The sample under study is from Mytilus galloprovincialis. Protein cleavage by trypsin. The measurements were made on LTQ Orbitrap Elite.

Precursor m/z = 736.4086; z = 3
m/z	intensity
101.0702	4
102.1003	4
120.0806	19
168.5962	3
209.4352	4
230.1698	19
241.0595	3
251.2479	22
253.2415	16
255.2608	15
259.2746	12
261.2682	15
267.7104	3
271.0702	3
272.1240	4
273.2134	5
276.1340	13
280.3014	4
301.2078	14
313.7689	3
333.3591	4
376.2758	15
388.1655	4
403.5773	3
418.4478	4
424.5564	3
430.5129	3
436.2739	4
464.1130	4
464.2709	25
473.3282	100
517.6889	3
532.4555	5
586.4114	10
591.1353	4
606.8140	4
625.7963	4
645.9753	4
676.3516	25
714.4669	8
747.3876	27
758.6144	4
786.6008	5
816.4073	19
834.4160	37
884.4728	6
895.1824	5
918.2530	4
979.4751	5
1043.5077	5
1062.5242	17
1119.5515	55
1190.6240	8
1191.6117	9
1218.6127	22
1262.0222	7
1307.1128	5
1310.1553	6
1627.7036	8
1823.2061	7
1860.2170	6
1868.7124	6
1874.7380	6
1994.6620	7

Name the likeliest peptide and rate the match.
[TMT6plex]-AYPDASLDGVFQQLPK[TMT6plex] [confident, 99%]

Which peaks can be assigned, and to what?
y2: 473.3282
b9: 1119.5515
b6: 834.4160
b5: 747.3876
b2: 464.2709
b4: 676.3516
b10: 1218.6127
Imm-F: 120.0806
cleaved tag: 230.1698
b6-H2O: 816.4073
b8: 1062.5242
y1: 376.2758
b1: 301.2078
FQ internal: 276.1340
y3: 586.4114
a10: 1190.6240
y4: 714.4669
a1: 273.2134
DGV internal: 272.1240
Imm-Q: 101.0702
a2: 436.2739

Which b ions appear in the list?
b1, b2, b4, b5, b6, b8, b9 and b10.

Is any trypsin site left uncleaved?
No, none.

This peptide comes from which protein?
Cilia- and flagella-associated protein 61 N-terminal domain-containing protein (MGAL_10B091724, A0A8B6H434), residues 144 to 159.

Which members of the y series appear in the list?
y1, y2, y3 and y4.